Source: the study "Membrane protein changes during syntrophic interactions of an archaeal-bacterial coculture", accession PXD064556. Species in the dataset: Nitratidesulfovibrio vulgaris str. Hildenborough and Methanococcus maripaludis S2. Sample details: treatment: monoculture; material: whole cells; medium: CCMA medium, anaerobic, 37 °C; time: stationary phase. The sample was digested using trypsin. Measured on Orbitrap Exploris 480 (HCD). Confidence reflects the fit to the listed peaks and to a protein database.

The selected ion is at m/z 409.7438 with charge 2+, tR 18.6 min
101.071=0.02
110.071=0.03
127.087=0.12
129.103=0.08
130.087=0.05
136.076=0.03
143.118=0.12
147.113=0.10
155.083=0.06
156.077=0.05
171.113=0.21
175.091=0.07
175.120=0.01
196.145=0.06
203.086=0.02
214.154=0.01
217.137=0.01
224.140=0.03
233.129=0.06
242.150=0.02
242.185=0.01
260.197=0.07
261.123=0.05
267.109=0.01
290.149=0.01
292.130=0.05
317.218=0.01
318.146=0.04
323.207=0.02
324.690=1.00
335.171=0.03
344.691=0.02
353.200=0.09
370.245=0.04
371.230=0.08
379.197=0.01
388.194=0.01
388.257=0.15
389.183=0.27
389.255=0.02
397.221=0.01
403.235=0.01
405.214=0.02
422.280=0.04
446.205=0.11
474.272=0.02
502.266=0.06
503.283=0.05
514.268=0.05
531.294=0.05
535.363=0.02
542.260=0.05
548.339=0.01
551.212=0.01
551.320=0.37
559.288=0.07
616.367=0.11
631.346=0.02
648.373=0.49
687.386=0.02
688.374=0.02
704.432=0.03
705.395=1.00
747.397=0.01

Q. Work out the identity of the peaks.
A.
  101.071 immonium Q
  127.087 int. GP-CO
  129.103 y1-H2O
  130.087 y1-NH3
  136.076 immonium Y
  143.118 a2
  147.113 y1
  155.083 int. GP
  171.113 b2
  214.154 int. QI-CO
  233.129 int. PY-CO
  242.150 int. QI
  242.185 y2-H2O
  260.197 y2
  261.123 int. PY
  292.130 int. YQ
  318.146 int. GPY
  324.690 y5++
  344.691 y6-NH3++
  353.200 y6++
  370.245 y3-H2O
  371.230 y3-NH3
  388.257 y3
  389.183 int. PYQ
  405.214 int. YQI
  446.205 int. GPYQ
  502.266 int. PYQI
  531.294 a5
  542.260 b5-NH3
  551.320 y4
  559.288 b5
  631.346 y5-NH3
  648.373 y5
  688.374 y6-NH3
  705.395 y6

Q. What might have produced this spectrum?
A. {"LGPYQIK": "99%"}

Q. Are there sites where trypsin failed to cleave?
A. Missed sites: 0.

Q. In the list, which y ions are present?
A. y1, y2, y3, y4, y5 and y6.

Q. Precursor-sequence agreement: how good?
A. Computed m/z 409.7422, giving +4.0 ppm error.